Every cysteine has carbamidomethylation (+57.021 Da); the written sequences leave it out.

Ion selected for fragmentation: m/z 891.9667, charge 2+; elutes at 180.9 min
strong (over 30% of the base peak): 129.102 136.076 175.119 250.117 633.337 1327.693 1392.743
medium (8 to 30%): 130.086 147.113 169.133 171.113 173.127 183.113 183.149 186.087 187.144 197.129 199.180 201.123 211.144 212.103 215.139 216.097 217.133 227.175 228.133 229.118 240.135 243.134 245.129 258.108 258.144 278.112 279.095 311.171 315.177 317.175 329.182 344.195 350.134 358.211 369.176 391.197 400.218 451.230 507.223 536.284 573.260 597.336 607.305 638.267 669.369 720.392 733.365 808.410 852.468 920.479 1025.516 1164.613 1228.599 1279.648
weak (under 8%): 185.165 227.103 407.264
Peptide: NYILDTETLGEVFIR, probability 90%
PTMs: none
Formula: C81H127N19O26
Theoretical neutral mass: 1781.9200 Da
Precursor error: -0.6 ppm
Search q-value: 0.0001
Species: Schistosoma mansoni
Measured neutral mass: 1781.919 Da
What each peak is: 136.076 -> imm. Y, 175.119 -> y1, 250.117 -> a2, 278.112 -> b2, 391.197 -> b3, 720.392 -> y6, 1164.613 -> y10, 1279.648 -> y11, 1392.743 -> y12

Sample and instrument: Species: Schistosoma mansoni. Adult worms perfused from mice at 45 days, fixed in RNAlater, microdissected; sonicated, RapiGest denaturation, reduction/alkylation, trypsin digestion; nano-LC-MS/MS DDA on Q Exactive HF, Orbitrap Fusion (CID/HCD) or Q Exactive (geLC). Sample details: material: male head; time: adult, 45 days after mouse infection; sex: male. Protease for the digest: trypsin.